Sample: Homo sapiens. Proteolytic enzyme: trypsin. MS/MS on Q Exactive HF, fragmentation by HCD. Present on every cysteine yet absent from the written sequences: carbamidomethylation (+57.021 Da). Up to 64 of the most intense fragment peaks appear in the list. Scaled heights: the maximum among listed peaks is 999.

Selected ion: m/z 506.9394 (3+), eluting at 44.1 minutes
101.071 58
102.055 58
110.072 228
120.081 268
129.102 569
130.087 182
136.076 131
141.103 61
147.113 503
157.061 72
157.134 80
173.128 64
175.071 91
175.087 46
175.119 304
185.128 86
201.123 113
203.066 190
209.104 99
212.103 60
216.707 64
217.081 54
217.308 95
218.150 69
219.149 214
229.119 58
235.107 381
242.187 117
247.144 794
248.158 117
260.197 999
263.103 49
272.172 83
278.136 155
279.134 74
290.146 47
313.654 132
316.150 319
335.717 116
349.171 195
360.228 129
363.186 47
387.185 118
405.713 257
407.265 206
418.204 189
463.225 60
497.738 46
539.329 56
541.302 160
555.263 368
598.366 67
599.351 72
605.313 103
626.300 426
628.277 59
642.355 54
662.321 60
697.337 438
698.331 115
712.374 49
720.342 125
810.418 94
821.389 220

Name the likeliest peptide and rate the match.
{"KKGPSTVTDLEDTK": "firm"}

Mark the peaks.
m/z 102.06: immonium E
m/z 129.10: b2++
m/z 130.09: y1-NH3
m/z 147.11: y1
m/z 248.16: y2
m/z 363.19: y3
m/z 599.35: b6
m/z 605.31: y5
m/z 720.34: y6
m/z 821.39: y7